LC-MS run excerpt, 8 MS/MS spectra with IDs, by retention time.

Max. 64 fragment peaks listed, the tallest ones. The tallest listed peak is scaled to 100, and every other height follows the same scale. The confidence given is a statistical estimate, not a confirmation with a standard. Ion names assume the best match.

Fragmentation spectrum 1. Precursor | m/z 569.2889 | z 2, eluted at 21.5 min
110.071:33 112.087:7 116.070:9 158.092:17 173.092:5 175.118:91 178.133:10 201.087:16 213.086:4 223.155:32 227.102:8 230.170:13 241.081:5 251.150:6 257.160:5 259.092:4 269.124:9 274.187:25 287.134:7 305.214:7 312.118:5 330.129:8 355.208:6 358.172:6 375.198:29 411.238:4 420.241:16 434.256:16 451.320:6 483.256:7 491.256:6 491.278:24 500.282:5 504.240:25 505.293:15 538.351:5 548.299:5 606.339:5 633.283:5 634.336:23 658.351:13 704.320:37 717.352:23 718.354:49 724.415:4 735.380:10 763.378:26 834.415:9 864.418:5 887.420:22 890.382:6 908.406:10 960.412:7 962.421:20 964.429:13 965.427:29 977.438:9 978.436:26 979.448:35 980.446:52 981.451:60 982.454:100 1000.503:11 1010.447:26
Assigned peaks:
- 175.118: y1 +R
- 375.198: y3 +AE
- 504.240: y4 +E
- 633.283: y5 +E
- 704.320: y6 +A
- 434.256: b1 +[+304.2071]-E
- 505.293: b2 +A
- 634.336: b3 +E
- 763.378: b4 +E
- 834.415: b5 +A
- 158.092: y1-NH3
- 287.134: y2-NH3
- 358.172: y3-NH3
- 606.339: a3
- 735.380: a4
- 312.118: internal-AEE-H2O
- 330.129: internal-AEE
- 112.087: R-NH3 immonium
- 305.214: cleaved tag
Putative peptide: [+304.2071]-EAEEAER (99%)

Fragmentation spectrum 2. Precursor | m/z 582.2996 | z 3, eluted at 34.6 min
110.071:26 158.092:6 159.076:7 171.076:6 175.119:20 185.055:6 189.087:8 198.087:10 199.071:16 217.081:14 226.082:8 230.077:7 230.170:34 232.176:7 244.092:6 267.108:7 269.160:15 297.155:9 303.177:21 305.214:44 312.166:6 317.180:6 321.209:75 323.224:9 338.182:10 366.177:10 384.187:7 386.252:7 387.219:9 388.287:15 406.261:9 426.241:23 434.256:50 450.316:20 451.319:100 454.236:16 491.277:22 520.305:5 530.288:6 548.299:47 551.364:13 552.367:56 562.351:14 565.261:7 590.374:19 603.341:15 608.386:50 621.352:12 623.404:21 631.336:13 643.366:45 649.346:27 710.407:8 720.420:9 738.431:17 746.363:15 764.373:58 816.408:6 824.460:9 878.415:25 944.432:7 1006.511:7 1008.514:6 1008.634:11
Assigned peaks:
- 451.319: y1 +K[+304.2071]
- 552.367: y2 +T
- 623.404: y3 +A
- 738.431: y4 +D
- 434.256: b1 +[+304.2071]-E
- 491.277: b2 +G
- 548.299: b3 +G
- 649.346: b4 +T
- 764.373: b5 +D
- 878.415: b6 +N
- 720.420: y4-H2O
- 530.288: b3-H2O
- 631.336: b4-H2O
- 746.363: b5-H2O
- 406.261: a1
- 520.305: a3
- 621.352: a4
- 159.076: internal-GT
- 189.087: internal-TD-CO
- 199.071: internal-TD-H2O
- 217.081: internal-TD
- 226.082: internal-NE-H2O
- 230.077: internal-DN
- 244.092: internal-NE
- 305.214: cleaved tag
Putative peptide: [+304.2071]-EGGTDNEDATK[+304.2071] (99%)

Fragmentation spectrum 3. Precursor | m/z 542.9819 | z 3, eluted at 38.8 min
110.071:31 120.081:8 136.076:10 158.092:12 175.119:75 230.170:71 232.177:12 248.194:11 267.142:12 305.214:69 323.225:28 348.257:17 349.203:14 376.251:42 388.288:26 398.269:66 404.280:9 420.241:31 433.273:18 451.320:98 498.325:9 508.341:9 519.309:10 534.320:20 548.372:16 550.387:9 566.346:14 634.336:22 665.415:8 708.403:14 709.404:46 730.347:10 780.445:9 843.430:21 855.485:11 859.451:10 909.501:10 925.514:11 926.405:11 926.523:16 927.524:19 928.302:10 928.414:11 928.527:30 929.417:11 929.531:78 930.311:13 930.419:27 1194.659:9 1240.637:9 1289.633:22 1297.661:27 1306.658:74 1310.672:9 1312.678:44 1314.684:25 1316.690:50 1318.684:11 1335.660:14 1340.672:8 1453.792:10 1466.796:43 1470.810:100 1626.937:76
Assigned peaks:
- 175.119: y1 +R
- 1194.659: y7
- 433.273: b1 +[+304.2071]-Q
- 534.320: b2 +T
- 158.092: y1-NH3
- 1626.937: parent
- 305.214: cleaved tag
Putative peptide: [+304.2071]-QTIEEK[+304.2071]DR (90%)

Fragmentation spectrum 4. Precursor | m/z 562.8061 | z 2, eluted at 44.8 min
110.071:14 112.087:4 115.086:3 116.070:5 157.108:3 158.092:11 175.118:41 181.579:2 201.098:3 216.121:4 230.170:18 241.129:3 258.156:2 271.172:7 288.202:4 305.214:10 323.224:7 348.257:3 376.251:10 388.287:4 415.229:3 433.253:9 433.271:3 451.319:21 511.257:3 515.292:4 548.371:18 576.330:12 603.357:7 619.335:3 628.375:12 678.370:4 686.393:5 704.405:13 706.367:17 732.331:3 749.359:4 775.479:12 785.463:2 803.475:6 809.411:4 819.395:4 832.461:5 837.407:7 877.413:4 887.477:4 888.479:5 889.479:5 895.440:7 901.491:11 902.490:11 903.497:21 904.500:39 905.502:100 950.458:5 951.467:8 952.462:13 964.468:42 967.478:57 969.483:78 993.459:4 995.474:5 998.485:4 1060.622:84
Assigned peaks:
- 175.118: y1 +R
- 288.202: y2 +L
- 749.359: y7
- 376.251: b1 +[+304.2071]-A
- 433.271: b2 +G
- 619.335: b4 +EG
- 706.367: b5 +S
- 837.407: b6 +M
- 157.108: y1-H2O
- 158.092: y1-NH3
- 271.172: y2-NH3
- 732.331: y7-NH3
- 819.395: b6-H2O
- 348.257: a1
- 678.370: a5
- 809.411: a6
- 112.087: R-NH3 immonium
- 305.214: cleaved tag
Putative peptide: [+304.2071]-AGEGSMLR (90%)

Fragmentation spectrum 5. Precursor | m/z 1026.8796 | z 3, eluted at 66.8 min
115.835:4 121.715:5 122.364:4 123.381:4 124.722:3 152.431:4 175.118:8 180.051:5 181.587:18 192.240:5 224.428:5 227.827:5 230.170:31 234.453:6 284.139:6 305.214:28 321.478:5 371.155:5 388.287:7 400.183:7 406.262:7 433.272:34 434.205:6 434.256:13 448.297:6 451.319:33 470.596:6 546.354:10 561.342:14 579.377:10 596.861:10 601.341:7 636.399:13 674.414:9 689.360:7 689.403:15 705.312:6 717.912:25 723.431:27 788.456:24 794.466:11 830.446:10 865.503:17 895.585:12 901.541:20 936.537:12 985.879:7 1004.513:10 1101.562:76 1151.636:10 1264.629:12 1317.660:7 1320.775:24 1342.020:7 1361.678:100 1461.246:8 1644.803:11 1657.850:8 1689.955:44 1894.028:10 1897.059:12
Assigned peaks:
- 175.118: y1 +R
- 601.341: y5
- 830.446: y7 +QT
- 1004.513: y9 +SS
- 1101.562: y10 +P
- 1264.629: y11 +Y
- 1361.678: y12 +P
- 1644.803: y14 +PW
- 406.262: b1 +[+304.2071]-T
- 895.585: b3 +GK[+304.2071]
- 448.297: b3++
- 561.342: b5++ +PE
- 596.861: b6++ +A
- 1320.775: b7 +Q
- 689.403: b8++ +G
- 717.912: b9++ +G
- 400.183: internal-PSSQ
- 305.214: cleaved tag
Putative peptide: [+304.2071]-TGK[+304.2071]PEAQGGPWPYPSSQTQQAVR (99%)

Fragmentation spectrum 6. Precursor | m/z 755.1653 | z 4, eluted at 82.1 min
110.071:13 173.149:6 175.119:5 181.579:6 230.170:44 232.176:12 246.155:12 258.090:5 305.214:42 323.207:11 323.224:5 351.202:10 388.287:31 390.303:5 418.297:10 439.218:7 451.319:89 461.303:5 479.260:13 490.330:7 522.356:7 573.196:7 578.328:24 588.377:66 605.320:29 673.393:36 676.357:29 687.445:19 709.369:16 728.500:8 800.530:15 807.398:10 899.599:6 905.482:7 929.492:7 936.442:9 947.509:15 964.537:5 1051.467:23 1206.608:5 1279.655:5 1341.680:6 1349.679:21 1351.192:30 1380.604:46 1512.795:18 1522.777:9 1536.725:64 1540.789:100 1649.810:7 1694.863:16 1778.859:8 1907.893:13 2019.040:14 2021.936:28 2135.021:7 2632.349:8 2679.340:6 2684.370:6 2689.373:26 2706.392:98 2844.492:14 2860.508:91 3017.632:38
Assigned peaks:
- 451.319: y1 +K[+304.2071]
- 418.297: b1 +[+304.2071]-L
- 578.328: b2 +C[+57.0215]
- 709.369: b3 +M
- 964.537: b5 +VR
- 1536.725: b10
- 1649.810: b11 +L
- 1778.859: b12 +E
- 1907.893: b13 +E
- 2021.936: b14 +N
- 2135.021: b15 +I
- 947.509: b5-NH3
- 390.303: a1
- 3017.632: parent
- 573.196: internal-PC[+57.0215]EAD
- 305.214: cleaved tag
Putative peptide: [+304.2071]-LC[+57.0215]MVRPC[+57.0215]EADLEENIK[+304.2071]K[+304.2071] (99%)

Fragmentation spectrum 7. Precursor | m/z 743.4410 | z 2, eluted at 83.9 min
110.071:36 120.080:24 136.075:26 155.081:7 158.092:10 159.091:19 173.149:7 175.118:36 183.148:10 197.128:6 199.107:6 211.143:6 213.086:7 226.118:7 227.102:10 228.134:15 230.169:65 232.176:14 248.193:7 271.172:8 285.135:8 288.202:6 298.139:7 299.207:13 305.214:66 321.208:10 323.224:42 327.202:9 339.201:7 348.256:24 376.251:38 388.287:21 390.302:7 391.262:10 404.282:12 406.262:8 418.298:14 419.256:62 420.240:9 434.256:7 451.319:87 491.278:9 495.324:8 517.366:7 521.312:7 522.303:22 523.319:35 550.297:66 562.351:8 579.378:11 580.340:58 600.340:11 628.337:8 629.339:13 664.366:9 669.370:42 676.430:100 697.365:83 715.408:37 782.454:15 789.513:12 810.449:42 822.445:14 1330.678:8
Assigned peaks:
- 451.319: y1 +K[+304.2071]
- 579.378: y2 +Q
- 676.430: y3 +P
- 789.513: y4 +L
- 419.256: b1 +[+304.2071]-N
- 550.297: b2 +M
- 697.365: b3 +F
- 810.449: b4 +L
- 562.351: y2-NH3
- 391.262: a1
- 522.303: a2
- 669.370: a3
- 782.454: a4
- 183.148: internal-LP-CO
- 211.143: internal-LP
- 226.118: internal-PQ
- 339.201: internal-LPQ
- 120.080: F immonium
- 305.214: cleaved tag
Putative peptide: [+304.2071]-NMFLPQK[+304.2071] (99%)

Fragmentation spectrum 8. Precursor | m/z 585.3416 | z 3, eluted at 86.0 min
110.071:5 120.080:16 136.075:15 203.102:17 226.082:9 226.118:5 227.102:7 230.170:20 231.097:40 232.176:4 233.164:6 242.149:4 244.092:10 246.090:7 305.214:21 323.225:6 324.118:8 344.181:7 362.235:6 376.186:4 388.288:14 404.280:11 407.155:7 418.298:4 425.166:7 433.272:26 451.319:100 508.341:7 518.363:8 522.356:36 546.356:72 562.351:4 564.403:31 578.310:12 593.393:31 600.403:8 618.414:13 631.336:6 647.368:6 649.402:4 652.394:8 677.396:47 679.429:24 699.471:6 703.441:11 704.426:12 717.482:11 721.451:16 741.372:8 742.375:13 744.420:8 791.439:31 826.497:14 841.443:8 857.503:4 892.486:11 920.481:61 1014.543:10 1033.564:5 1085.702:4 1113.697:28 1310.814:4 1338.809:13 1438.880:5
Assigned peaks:
- 451.319: y1 +K[+304.2071]
- 522.356: y2 +A
- 593.393: y3 +A
- 721.451: y4 +Q
- 362.235: b1 +[+304.2071]-G
- 433.272: b2 +A
- 546.356: b3 +L
- 677.396: b4 +M
- 791.439: b5 +N
- 920.481: b6 +E
- 1033.564: b7 +I
- 703.441: y4-H2O
- 704.426: y4-NH3
- 518.363: a3
- 649.402: a4
- 892.486: a6
- 226.082: internal-NE-H2O
- 242.149: internal-IQ
- 244.092: internal-NE
- 246.090: internal-MN
- 305.214: cleaved tag
Putative peptide: [+304.2071]-GALMNEIQAAK[+304.2071] (99%)

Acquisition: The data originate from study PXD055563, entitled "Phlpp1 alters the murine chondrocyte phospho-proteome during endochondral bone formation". The sample was sourced from Mus musculus. Conditions of this sample: material: chondrocytes; extract: total protein (unenriched); fraction: 09. Protein digestion was performed with trypsin. The instrument in this experiment was Orbitrap Fusion Lumos.